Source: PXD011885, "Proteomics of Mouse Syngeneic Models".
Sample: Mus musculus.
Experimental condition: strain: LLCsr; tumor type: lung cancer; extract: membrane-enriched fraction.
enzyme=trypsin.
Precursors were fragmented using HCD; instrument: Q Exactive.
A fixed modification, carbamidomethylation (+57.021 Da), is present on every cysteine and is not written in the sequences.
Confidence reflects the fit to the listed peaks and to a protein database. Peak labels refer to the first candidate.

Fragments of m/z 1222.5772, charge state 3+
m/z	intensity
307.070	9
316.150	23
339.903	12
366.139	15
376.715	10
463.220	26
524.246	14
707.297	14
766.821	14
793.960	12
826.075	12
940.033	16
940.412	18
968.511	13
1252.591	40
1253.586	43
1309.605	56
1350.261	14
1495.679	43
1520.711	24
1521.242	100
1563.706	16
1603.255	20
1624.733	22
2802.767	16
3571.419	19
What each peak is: 524.246 is y4, 1252.591 is y10, 1309.605 is y11, 1495.679 is y12, 1624.733 is y13, 1520.711 is y28^2, 316.150 is b3, 463.220 is b4, 1253.586 is y10 13C
Best candidate: SEVFYPGETVVHGPGEATALEWGPNTWMVEYGR
Probability: 0.90
Competing matches: none in contention
Elemental formula: C167H237N41O51S | Mass error: +4.5 ppm | Explained intensity: 47% | Bonds covered: 8 of 32 | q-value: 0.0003 | Protein: Sigma non-opioid intracellular receptor 1 (Sigmar1, O55242) | Location: 143-175 | Protein's organism: Mus musculus | Observed mass: 3664.710 Da | Order not fixed by the main ion series: S1-V3, P6-L20, P24-V29, E30-R33